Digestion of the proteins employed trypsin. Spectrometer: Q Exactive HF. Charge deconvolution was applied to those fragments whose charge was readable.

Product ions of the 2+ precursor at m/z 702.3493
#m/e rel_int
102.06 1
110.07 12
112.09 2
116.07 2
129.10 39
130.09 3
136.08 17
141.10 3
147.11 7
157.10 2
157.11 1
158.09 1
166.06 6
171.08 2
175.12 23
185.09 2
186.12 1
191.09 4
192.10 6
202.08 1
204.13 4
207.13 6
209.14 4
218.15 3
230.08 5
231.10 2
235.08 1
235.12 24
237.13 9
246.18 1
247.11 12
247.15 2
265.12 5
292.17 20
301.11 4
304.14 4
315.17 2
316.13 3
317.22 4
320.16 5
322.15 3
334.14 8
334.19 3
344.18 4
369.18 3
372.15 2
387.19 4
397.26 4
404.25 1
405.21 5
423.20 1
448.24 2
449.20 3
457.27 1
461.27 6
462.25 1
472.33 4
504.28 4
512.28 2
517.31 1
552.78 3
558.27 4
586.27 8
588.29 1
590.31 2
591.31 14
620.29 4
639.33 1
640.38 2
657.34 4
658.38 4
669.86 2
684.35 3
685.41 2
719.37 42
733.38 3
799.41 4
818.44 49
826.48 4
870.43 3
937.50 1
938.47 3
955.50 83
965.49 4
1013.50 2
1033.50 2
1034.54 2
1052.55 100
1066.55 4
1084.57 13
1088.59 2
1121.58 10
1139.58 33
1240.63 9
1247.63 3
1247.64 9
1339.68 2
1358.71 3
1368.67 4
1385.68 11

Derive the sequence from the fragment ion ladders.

In neutral form, the 2+ precursor at m/z 702.3493 has a mass of 1402.684 Da.

Reading the y ions from the C-terminus, with water plus a proton (19.018) as the start:
y1 175.12: +156.10 = R
y3 405.21: +230.09 = a mass that would fit E + T, or M + V
y4 504.28: +99.07 = V
y5 591.31: +87.03 = S
y6 719.37: +128.06 = Q
y7 818.44: +99.07 = V
y8 955.50: +137.06 = H
y9 1052.55: +97.05 = P
y10 1139.58: +87.03 = S
y11 1240.63: +101.05 = T
Going from the last y ion to the whole peptide (MH+): 163.06 = Y

Stepping through the b ions from the N-terminus, beginning from a proton (1.007):
b2 265.12: +264.11 = a mass that would fit T + Y
b4 449.20: +184.08 = a mass that would fit P + S
b5 586.27: +137.07 = H

Partial sequence: YTSPHVQSV{230.09}R.

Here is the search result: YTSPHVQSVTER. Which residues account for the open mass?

230.09 = TE (calculated 230.090)
The peptide's calculated mass is 1402.684 Da.

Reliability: 0.99
Marked peaks: imm(E) 102.06 | imm(H) 110.07 | imm(R-NH3) 112.09 | imm(Y) 136.08 | internal SP-CO 157.10 | y1-H2O 157.11 | y1-NH3 158.09 | y1 175.12 | internal SP 185.09 | internal PH-CO 207.13 | internal TE 231.10 | internal PH 235.12 | a2 237.13 | b2-H2O 247.11 | b2 265.12 | internal VQS 315.17 | internal SPH 322.15 | b3-H2O 334.14 | internal PHV 334.19 | y3 405.21 | internal TSPH 423.20 | b4 449.20 | internal PHVQ 462.25 | y4 504.28 | a5 558.27 | b5 586.27 | y5 591.31 | y6 719.37 | y7 818.44 | y8-NH3 938.47 | y8 955.50 | y9-H2O 1034.54 | y9 1052.55 | y10-H2O 1121.58 | y10 1139.58 | y11 1240.63